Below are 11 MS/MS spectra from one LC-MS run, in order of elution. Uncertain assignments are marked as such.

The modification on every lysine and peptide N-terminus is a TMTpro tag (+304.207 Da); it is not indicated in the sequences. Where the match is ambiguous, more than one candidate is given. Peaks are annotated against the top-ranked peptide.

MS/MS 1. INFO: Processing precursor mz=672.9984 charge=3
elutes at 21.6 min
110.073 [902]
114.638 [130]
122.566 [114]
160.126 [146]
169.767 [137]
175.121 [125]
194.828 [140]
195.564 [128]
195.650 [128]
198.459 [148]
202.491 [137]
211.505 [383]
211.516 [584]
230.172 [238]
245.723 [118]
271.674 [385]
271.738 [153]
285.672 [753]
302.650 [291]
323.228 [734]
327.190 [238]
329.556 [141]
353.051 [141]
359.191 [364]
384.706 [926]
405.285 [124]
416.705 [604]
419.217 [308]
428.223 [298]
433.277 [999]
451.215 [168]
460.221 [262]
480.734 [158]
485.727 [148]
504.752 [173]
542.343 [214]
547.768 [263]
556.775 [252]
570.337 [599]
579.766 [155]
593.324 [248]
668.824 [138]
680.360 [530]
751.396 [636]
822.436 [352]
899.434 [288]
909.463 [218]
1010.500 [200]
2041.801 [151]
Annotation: none
Assignment: no confident match

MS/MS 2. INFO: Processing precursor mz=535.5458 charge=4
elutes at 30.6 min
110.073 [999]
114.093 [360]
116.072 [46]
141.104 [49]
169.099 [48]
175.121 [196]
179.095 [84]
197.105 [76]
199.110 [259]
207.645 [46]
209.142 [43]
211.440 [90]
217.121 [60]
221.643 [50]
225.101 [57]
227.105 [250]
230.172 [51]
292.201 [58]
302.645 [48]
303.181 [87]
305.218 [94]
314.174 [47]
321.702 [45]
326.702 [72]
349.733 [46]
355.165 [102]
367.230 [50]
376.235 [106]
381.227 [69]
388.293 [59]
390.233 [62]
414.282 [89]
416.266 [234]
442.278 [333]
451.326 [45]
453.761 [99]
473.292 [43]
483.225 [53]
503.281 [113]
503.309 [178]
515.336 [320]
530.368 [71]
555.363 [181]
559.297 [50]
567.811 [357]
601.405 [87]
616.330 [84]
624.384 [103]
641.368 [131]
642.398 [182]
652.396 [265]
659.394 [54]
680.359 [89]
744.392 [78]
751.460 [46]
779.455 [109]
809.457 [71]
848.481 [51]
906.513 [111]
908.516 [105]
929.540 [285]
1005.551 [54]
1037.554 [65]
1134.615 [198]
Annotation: y1 +R at 175.121, y2 +Q at 303.181, y3 +I at 416.266, y4 +V at 515.336, y5 +H at 652.396, y5^2+ at 326.702, y7 +QQ at 908.516, y8 +E at 1037.554, y9 +P at 1134.615, y9^2+ at 567.811, b1 +H at 442.278, b1^2+ at 221.643, b2 +L at 555.363, b3 +S at 642.398, b3^2+ at 321.702, b4 +H at 779.455, b4^2+ at 390.233, b6 +PE at 1005.551, b6^2+ at 503.281, b8^2+ +PE at 616.330, b9^2+ +Q at 680.359, b10^2+ +Q at 744.392, y9-17^2+ at 559.297, b3-18 at 624.384, b4-18^2+ at 381.227, a1 at 414.282, a4 at 751.460, internal SH-28 at 197.105, internal PE-28 at 199.110, internal SH at 225.101, internal PE at 227.105, internal PEQ at 355.165, internal PEQQ at 483.225, H immonium at 110.073, tag ion at 305.218
Assignment: HLSHPEPEQQHVIQR
Probability: 0.99
Share of listed intensity explained: 69%
Protein match: Apoptotic chromatin condensation inducer in the nucleus (Acin1, Q9JIX8)

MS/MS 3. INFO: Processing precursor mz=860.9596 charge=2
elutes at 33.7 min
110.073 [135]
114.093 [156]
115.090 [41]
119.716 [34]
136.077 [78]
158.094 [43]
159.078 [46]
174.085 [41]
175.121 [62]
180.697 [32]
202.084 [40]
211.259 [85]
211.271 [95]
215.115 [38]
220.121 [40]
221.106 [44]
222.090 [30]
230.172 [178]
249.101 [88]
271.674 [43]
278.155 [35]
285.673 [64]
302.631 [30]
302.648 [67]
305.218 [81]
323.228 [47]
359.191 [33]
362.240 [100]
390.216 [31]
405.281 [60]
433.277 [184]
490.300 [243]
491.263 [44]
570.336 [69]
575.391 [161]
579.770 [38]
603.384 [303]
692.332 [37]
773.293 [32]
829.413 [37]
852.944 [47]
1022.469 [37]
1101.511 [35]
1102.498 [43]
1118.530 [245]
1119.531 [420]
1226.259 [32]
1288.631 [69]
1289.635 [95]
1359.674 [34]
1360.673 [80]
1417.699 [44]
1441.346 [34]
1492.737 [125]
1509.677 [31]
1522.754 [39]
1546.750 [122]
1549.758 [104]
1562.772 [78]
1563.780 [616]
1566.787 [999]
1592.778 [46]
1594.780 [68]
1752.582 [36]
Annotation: y1 +R at 175.121, y4 +GTG at 390.216, y5 +T at 491.263, y7 +SN at 692.332, y11 at 1118.530, y13 +GL at 1288.631, y14 +A at 1359.674, b1 +G at 362.240, b2 +A at 433.277, b3 +G at 490.300, b4 +L at 603.384, y1-17 at 158.094, y2-17 at 215.115, y11-17 at 1101.511, a2 at 405.281, a4 at 575.391, tag ion at 305.218, y13 13C at 1289.635
Assignment: GAGLPSQNSNTGTGR
Probability: 0.99
Share of listed intensity explained: 29%
Protein match: G patch domain-containing protein 8 (Gpatch8, A2A6A1)

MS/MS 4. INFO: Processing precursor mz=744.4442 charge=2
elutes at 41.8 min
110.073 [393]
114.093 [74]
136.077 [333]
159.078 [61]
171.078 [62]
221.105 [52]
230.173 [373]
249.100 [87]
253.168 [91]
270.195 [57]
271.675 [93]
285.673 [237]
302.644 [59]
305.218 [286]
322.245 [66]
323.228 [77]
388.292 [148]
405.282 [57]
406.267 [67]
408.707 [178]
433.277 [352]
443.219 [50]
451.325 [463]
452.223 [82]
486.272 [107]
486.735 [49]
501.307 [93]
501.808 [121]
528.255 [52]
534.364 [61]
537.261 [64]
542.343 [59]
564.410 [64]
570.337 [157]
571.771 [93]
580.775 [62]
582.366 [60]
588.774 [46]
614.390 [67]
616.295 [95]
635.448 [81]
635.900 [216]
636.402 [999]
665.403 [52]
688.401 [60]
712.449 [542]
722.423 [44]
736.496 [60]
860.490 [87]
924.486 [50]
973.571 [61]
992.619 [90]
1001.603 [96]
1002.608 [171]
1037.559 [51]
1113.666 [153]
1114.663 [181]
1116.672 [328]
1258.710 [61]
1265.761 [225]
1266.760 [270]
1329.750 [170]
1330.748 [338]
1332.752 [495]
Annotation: y1 +K at 451.325, y2 +I at 564.410, y3 +A at 635.448, y4 +T at 736.496, b1 +T at 406.267, b6 at 924.486, b4-64 at 688.401, b6-64 at 860.490, b7-64 at 973.571, p-64^2+ at 712.449, tag ion at 305.218
Assignment: TM[Oxidation]AQTAIK
Probability: 0.90
Share of listed intensity explained: 18%
Protein match: CUGBP Elav-like family member 1 (Celf1, P28659)

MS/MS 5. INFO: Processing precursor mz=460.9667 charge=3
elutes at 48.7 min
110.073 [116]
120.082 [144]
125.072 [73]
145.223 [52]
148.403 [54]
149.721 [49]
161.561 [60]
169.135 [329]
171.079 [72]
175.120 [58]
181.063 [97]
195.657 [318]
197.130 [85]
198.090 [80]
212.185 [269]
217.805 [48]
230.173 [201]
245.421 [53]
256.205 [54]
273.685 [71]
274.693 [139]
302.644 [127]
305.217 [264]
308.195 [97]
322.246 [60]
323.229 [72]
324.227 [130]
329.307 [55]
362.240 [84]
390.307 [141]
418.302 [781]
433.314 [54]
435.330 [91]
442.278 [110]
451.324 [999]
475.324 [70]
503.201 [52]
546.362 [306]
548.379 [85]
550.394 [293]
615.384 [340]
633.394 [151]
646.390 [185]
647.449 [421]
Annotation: y1 +K at 451.324, y2 +V at 550.394, y3 +P at 647.449, y3^2+ at 324.227, b1 +I at 418.302, b2 +Q at 546.362, b3 +S at 633.394, y1-18 at 433.314, b3-18 at 615.384, a1 at 390.307, internal PV-28 at 169.135, internal PV at 197.130, tag ion at 305.217
Assignment: IQSTPVK
Probability: 0.85
Share of listed intensity explained: 58%
Protein match: Ras-related protein Rab-1A (Rab1a, P62821)

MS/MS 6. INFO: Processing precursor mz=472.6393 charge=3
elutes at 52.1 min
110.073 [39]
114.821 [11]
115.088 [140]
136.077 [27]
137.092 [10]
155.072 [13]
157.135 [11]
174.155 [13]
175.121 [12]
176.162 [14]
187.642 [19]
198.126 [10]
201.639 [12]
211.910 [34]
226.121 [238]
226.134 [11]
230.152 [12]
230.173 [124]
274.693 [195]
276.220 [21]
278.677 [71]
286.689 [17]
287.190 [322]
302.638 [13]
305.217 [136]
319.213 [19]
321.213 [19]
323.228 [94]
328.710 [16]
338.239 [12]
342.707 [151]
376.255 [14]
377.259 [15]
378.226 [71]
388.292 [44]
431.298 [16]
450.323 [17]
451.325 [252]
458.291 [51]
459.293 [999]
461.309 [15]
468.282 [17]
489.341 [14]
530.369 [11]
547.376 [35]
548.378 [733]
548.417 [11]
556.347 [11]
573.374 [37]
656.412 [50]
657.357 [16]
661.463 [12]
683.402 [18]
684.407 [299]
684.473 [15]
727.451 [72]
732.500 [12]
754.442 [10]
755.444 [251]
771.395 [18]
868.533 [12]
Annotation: y1 +K at 451.325, y2 +P at 548.378, y2^2+ at 274.693, y3 +L at 661.463, y4 +A at 732.500, b2 +PG at 459.293, b3 +P at 556.347, b4 +Q at 684.407, b5 +A at 755.444, b6 +L at 868.533, y2-18 at 530.369, a2 at 431.298, a4 at 656.412, a5 at 727.451, internal PQ-28 at 198.126, internal PQ at 226.121, tag ion at 305.217
Assignment: PGPQALPK
Probability: 0.90
Share of listed intensity explained: 66%

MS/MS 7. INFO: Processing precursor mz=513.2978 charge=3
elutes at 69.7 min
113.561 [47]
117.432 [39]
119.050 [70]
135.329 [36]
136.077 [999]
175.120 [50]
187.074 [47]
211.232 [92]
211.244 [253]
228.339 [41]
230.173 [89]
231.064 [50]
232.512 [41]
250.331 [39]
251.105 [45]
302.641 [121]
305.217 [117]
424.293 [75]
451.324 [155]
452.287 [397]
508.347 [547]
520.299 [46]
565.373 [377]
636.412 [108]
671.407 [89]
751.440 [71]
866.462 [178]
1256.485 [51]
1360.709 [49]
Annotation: none
Assignment: unidentified

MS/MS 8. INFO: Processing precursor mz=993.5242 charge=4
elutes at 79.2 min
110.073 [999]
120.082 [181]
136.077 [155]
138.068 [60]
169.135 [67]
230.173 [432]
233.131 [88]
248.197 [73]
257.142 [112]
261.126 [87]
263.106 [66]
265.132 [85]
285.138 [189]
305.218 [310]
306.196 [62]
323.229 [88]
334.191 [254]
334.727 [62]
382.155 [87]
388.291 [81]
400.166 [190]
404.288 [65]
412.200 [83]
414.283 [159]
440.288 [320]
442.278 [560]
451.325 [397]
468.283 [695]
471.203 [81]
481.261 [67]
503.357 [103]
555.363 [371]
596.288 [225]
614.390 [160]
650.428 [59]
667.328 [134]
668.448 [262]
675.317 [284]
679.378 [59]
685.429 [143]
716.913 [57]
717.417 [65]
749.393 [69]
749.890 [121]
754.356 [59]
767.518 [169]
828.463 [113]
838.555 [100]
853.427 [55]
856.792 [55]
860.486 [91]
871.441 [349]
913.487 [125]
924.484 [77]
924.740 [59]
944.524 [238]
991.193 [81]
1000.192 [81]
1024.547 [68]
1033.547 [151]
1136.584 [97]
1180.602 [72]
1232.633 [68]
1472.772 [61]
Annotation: none
Assignment: none found

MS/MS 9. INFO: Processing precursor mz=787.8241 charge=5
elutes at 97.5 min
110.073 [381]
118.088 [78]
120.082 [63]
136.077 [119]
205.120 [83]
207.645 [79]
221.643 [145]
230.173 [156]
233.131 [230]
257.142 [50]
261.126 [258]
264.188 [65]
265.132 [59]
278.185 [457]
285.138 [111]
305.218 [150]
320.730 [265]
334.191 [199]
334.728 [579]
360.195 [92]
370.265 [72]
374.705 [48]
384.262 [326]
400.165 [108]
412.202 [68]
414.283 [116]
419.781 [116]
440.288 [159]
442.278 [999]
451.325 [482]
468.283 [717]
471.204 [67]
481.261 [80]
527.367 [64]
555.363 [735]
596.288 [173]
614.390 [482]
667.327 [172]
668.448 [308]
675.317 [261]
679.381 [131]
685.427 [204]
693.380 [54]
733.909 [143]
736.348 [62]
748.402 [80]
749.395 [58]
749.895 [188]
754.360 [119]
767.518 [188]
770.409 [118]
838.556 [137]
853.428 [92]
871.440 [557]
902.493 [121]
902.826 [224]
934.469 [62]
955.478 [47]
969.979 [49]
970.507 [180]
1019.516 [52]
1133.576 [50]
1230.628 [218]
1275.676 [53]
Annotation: none
Assignment: unidentified

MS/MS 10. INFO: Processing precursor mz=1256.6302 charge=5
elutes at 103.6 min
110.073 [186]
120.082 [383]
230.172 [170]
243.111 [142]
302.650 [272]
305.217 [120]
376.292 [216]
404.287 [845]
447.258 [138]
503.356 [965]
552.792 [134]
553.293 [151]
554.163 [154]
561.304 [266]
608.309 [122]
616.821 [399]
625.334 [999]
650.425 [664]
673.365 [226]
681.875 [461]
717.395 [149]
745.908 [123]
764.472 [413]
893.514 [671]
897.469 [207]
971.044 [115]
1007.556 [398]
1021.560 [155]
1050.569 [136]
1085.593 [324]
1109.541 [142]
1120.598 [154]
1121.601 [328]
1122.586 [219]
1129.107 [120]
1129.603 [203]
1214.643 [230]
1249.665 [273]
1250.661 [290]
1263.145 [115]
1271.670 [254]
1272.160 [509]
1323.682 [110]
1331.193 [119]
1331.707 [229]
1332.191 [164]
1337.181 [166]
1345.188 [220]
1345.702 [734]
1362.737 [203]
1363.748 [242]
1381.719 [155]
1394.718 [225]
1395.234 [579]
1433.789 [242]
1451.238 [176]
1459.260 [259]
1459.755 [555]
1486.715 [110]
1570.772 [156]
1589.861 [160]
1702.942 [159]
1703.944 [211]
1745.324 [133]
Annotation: none
Assignment: no peptide assigned

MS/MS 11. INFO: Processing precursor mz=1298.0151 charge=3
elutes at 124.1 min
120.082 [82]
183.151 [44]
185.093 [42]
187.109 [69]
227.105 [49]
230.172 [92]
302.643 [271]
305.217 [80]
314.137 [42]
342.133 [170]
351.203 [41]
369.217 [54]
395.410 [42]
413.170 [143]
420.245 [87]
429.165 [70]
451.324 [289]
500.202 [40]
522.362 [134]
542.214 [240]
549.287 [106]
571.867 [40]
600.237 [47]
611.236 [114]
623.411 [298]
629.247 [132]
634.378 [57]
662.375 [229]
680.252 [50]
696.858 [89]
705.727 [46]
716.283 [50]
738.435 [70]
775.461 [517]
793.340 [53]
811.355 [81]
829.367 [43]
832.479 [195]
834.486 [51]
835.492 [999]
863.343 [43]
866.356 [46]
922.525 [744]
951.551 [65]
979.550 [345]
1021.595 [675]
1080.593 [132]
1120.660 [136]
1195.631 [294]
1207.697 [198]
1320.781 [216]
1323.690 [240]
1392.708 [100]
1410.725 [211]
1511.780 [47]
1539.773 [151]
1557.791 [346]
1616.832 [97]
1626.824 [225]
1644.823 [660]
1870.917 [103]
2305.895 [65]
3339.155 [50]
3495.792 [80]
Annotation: y1 +K at 451.324, y2 +A at 522.362, y3 +T at 623.411, y4 +D at 738.435, y5 +P at 835.492, y6 +S at 922.525, y7 +V at 1021.595, y8 +V at 1120.660, y9 +S at 1207.697, y10 +L at 1320.781, b1 +D at 420.245, b2 +E at 549.287, b3 +L at 662.375, b4 +L at 775.461, b5 +G at 832.479, b6 +F at 979.550, b7 +T at 1080.593, b8 +D at 1195.631, b9 +Q at 1323.690, b10 +S at 1410.725, b11 +F at 1557.791, b12 +S at 1644.823, b14 +PE at 1870.917, b10-18 at 1392.708, b11-18 at 1539.773, b12-18 at 1626.824, a3 at 634.378, a6 at 951.551, a12 at 1616.832, internal SP at 185.093, internal SV at 187.109, internal PE at 227.105, internal SPE at 314.137, internal PED at 342.133, internal PEDA at 413.170, internal SPED at 429.165, internal PEDAE at 542.214, internal PEDAES at 629.247, F immonium at 120.082, tag ion at 305.217
Assignment: DELLGFTDQSFSPEDAESLSVLSVVSPDTAK
Probability: 0.99
Share of listed intensity explained: 85%
Protein match: Microtubule-associated protein 1A (Map1a, Q9QYR6)

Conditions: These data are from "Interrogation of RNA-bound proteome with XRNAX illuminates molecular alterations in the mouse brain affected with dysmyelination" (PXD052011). Species sampled: Mus musculus. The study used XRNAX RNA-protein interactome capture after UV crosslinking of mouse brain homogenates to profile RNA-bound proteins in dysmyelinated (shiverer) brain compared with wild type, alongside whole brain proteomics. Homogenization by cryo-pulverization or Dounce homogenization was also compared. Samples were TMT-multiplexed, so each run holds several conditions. Sample conditions: material: whole brain. Proteins were digested with trypsin. The instrument in this experiment was Q Exactive HF-X; ions were fragmented by HCD.